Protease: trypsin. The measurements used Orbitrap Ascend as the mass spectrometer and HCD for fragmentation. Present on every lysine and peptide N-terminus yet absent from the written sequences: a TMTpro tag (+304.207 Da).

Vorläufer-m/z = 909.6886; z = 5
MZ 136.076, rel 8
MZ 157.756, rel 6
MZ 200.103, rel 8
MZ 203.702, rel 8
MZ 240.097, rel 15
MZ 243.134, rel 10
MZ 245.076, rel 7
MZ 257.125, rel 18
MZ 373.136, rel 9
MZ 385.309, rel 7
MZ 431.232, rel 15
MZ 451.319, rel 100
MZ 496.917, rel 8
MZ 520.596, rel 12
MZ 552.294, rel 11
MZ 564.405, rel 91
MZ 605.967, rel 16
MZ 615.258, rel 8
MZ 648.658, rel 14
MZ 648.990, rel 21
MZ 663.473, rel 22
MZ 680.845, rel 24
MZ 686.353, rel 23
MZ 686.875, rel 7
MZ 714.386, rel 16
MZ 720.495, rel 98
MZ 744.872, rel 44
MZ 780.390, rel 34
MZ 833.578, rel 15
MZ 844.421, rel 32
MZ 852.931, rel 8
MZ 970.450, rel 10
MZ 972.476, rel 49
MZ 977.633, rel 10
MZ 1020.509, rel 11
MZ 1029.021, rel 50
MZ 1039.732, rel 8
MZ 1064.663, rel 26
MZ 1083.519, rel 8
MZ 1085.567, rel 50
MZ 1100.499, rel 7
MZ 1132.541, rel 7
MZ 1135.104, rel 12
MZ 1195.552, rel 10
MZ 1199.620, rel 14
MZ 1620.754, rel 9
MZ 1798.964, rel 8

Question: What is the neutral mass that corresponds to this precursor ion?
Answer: From (m/z − 1.00728) × 5 we get 4543.407 Da.

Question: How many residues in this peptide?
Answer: It has 35 residues.

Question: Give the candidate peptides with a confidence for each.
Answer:
1) ANSHFIEEQQAQQQLIVEQQDEQLELVSGSIGVLK 0.99

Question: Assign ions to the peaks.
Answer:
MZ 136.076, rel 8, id ?
MZ 157.756, rel 6, id ?
MZ 200.103, rel 8, id internal QA
MZ 203.702, rel 8, id ?
MZ 240.097, rel 15, id ?
MZ 243.134, rel 10, id internal IE
MZ 245.076, rel 7, id internal DE
MZ 257.125, rel 18, id internal QQ
MZ 373.136, rel 9, id internal QDE
MZ 385.309, rel 7, id ?
MZ 431.232, rel 15, id b5(2+)
MZ 451.319, rel 100, id y1
MZ 496.917, rel 8, id ?
MZ 520.596, rel 12, id ?
MZ 552.294, rel 11, id b7(2+)
MZ 564.405, rel 91, id y2
MZ 605.967, rel 16, id ?
MZ 615.258, rel 8, id ?
MZ 648.658, rel 14, id ?
MZ 648.990, rel 21, id ?
MZ 663.473, rel 22, id y3
MZ 680.845, rel 24, id b9(2+)
MZ 686.353, rel 23, id ?
MZ 686.875, rel 7, id ?
MZ 714.386, rel 16, id b4
MZ 720.495, rel 98, id y4
MZ 744.872, rel 44, id b10(2+)
MZ 780.390, rel 34, id b11(2+)
MZ 833.578, rel 15, id y5
MZ 844.421, rel 32, id b12(2+)
MZ 852.931, rel 8, id ?
MZ 970.450, rel 10, id ?
MZ 972.476, rel 49, id b14(2+)
MZ 977.633, rel 10, id y7
MZ 1020.509, rel 11, id b15-NH3(2+)
MZ 1029.021, rel 50, id b15(2+)
MZ 1039.732, rel 8, id ?
MZ 1064.663, rel 26, id y8
MZ 1083.519, rel 8, id ?
MZ 1085.567, rel 50, id b16(2+)
MZ 1100.499, rel 7, id ?
MZ 1132.541, rel 7, id ?
MZ 1135.104, rel 12, id b17(2+)
MZ 1195.552, rel 10, id ?
MZ 1199.620, rel 14, id b18(2+)
MZ 1620.754, rel 9, id ?
MZ 1798.964, rel 8, id ?

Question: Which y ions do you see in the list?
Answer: y1, y2, y3, y4, y5, y7 and y8.